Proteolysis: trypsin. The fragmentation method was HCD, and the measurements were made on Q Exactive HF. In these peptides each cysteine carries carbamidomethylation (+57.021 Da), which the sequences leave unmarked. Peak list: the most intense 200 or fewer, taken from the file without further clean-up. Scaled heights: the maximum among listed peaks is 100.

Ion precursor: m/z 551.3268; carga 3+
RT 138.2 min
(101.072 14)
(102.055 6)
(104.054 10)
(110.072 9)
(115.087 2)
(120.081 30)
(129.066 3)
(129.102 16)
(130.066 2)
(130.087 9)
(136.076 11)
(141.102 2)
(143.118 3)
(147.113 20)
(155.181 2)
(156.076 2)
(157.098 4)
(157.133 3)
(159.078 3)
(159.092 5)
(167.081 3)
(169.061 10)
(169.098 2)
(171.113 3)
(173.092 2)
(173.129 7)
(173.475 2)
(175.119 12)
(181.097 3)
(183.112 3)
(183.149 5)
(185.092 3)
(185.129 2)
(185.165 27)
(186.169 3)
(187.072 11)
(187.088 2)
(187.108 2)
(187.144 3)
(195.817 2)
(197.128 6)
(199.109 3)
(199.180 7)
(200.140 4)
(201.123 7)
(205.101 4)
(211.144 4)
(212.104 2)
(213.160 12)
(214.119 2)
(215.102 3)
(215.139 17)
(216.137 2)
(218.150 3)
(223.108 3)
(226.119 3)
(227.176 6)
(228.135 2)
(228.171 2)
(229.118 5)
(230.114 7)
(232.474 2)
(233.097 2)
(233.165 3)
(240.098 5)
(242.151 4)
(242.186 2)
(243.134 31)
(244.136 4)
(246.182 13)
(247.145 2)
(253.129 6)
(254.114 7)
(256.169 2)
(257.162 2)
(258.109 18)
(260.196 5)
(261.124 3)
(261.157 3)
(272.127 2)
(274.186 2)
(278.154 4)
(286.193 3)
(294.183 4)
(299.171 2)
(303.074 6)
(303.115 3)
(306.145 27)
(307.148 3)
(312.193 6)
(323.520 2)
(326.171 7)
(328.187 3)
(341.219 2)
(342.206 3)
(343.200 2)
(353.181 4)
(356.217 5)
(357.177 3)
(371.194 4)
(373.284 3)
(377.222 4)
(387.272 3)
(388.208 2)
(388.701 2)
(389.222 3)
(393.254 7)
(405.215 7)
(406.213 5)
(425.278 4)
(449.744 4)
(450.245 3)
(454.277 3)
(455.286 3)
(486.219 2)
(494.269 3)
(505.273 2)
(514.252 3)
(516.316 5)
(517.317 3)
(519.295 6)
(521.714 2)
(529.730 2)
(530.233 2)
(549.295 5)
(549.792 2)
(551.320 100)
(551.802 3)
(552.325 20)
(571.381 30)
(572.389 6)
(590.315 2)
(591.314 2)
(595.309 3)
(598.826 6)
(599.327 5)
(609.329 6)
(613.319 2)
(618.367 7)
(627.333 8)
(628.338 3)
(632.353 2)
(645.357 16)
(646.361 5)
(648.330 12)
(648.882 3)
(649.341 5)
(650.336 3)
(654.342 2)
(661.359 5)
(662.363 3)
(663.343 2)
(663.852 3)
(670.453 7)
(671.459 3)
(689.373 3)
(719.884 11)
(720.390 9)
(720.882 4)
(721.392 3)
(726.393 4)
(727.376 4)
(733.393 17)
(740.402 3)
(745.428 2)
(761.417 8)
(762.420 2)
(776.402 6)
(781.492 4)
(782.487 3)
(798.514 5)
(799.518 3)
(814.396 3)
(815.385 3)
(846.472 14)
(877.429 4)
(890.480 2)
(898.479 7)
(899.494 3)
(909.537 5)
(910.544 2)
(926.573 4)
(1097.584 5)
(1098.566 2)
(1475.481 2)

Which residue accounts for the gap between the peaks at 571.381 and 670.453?
Spacing 99.072 -> valine (V), residue mass 99.068.

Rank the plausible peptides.
IEIPSSVQQVPTIIK
Reliability: 0.99

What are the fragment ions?
y1 = 147.113, y2 = 260.196, y3 = 373.284, y3^2 = 187.144, y5 = 571.381, y5^2 = 286.193, y6 = 670.453, y7 = 798.514, y8 = 926.573, y12^2 = 648.882, b2 = 243.134, b3 = 356.217, b6 = 627.333, b7 = 726.393, y1-H2O = 129.102, y1-NH3 = 130.087, y2-H2O = 242.186, y7-NH3 = 781.492, y8-NH3 = 909.537, y14-NH3^2 = 761.417, b6-H2O = 609.329, a2 = 215.139, PTI-H2O internal = 294.183, PTI internal = 312.193, PSSV internal = 371.194, PTII internal = 425.278, immonium Q = 101.072, immonium E = 102.055, b2 M+1 = 244.136, y5 M+1 = 572.389, b6 M+1 = 628.338, y6 M+1 = 671.459, y7 M+1 = 799.518, y8-NH3 M+1 = 910.544